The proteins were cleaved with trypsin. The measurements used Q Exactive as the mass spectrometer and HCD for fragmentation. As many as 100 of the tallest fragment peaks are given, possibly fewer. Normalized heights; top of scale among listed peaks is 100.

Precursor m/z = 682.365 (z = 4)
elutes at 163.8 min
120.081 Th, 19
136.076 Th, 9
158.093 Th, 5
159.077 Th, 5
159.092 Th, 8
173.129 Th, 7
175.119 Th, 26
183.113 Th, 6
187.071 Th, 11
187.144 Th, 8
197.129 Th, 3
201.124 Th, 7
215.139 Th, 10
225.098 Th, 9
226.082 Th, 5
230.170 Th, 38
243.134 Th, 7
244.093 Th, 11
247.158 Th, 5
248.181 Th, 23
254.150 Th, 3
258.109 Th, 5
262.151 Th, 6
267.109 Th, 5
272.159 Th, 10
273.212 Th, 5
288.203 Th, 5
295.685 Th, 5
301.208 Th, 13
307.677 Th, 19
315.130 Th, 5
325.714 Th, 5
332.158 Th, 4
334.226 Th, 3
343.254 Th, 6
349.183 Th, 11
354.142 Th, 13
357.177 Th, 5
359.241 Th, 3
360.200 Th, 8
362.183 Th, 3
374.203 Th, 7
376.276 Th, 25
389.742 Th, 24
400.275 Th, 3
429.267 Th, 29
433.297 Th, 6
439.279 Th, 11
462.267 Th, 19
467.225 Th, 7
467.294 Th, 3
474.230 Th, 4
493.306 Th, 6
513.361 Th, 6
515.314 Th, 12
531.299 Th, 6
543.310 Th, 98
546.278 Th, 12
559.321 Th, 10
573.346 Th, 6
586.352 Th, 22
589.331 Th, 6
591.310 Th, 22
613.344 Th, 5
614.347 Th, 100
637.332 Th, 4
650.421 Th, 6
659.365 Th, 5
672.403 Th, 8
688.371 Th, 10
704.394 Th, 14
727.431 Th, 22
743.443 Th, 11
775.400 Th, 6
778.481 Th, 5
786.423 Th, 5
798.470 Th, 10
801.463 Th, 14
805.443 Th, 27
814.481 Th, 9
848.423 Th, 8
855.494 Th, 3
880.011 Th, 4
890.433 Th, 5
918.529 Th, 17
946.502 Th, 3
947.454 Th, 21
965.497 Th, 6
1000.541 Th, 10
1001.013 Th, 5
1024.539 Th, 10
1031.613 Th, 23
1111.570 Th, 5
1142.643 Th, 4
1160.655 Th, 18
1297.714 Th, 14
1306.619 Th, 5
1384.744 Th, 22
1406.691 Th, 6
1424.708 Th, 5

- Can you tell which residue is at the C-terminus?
  Arginine, i.e. R.

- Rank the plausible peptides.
  (+229.16)-AQNAIAGEGMGISHELITLEISSR [very high]

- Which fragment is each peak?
  158.093 (y1-NH3); 159.077 (internal GE-CO); 173.129 (internal IS-CO); 175.119 (y1); 183.113 (internal IS-H2O); 187.071 (internal GE); 187.144 (internal IT-CO); 197.129 (internal IT-H2O); 201.124 (internal IS); 215.139 (internal IT); 225.098 (internal SH); 226.082 (internal GEG-H2O); 230.170 (cleaved tag); 243.134 (internal EL); 244.093 (internal GEG); 258.109 (internal AGE); 262.151 (y2); 267.109 (internal HE); 273.212 (a1); 301.208 (b1); 315.130 (internal AGEG); 332.158 (y3-NH3); 349.183 (y3); 354.142 (internal SHE); 429.267 (b2); 462.267 (y4); 467.225 (internal ISHE); 515.314 (a3); 543.310 (b3); 586.352 (a4); 591.310 (y5); 614.347 (b4); 704.394 (y6); 727.431 (b5); 798.470 (b6); 805.443 (y7); 848.423 (b15 2+); 855.494 (b7); 918.529 (y8); 1031.613 (y9); 1142.643 (y10-H2O); 1160.655 (y10); 1297.714 (y11); 1384.744 (y12)

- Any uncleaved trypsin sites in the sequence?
  Count: 0.

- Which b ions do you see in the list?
  b1, b2, b3, b4, b5, b6, b7 and b15.